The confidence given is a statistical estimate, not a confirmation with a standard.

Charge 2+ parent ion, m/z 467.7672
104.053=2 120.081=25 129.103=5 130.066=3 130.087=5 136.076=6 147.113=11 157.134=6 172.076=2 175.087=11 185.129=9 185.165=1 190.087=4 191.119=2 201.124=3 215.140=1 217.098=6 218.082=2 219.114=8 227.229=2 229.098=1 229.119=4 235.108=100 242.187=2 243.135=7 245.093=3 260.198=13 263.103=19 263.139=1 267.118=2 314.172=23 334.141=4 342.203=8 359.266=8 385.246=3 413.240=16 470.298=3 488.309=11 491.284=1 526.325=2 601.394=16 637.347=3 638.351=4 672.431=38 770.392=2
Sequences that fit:
1) DFAIEVIK (high)
Modified residues: none
Formula: C44H71N9O13
Error: +2.9 ppm
Explained intensity: 86%
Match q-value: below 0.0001
Source protein: inorganic diphosphatase (ppa2, A0A0R4IRJ2)
Residues: 267-274
Species: Danio rerio
Residues the ladder does not order: D1-F2
Marked peaks: a2+ = 235.108, y6+ = 672.431, F immonium = 120.081, int(AIE) = 314.172, b2+ = 263.103, int(AIEV) = 413.240, y5+ = 601.394, y2+ = 260.198, y4+ = 488.309, y1+ = 147.113, int(AI) = 185.129, int(IEV) = 342.203, y3+ = 359.266, int(FA) = 219.114, int(IE) = 243.135, int(AI-CO) = 157.134, y1-NH3+ = 130.087, y1-H2O+ = 129.103, b3+ = 334.141, int(EV) = 229.119, b2-H2O+ = 245.093, int(EV-CO) = 201.124, y4-H2O+ = 470.298, int(FA-CO) = 191.119, y2-H2O+ = 242.187, int(IE-CO) = 215.140

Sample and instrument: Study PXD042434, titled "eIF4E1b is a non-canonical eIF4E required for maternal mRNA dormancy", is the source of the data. The sample was prepared from Danio rerio. Digestion: trypsin. Fragmentation mode: HCD.